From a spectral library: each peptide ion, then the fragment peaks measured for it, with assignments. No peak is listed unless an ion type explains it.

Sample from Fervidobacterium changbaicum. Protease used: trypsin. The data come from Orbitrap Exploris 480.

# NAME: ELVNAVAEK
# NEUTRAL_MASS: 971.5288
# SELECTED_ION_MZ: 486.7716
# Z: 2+
m/z  int  annotation
730.407  485  y7
713.381  54  y7-NH3
631.339  742  y6
614.312  166  y6-NH3
517.296  312  y5
509.271  152  b5-H2O
446.260  257  y4
438.235  63  b4-H2O
384.224  35  int VNAV
371.193  23  int AVAE
347.192  570  y3
329.181  22  y3-H2O
324.191  77  b3-H2O
300.154  35  int VAE
285.155  320  int VNA
276.155  187  y2
258.144  159  y2-H2O
243.133  328  b2
242.150  35  int AVA
225.123  154  b2-H2O
215.139  999  a2
214.118  170  int VN
213.159  27  int LV
201.087  56  int AE
186.123  27  int VN-CO
186.087  133  int NA
185.165  50  int LV-CO
173.091  24  int AE-CO
171.112  58  int AV
158.092  47  int NA-CO
147.112  294  y1
143.118  31  int AV-CO
130.086  104  y1-NH3
129.102  173  y1-H2O
//
How sure: firm, 99%

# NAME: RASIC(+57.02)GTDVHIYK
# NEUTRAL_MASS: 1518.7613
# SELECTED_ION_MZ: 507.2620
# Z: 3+
m/z  int  annotation
960.449  112  b9
932.484  115  y8
861.385  199  b8
774.418  117  y6
659.387  89  y5
645.310  96  b6
560.315  99  y4
428.260  458  b4
423.256  88  y3
400.266  243  a4
330.199  140  y5++
315.177  201  b3
147.113  278  y1
136.076  360  imm(Y)
133.043  487  imm(C(cam))
130.086  222  y1-NH3
129.102  999  y1-H2O
//
How sure: firm, 99%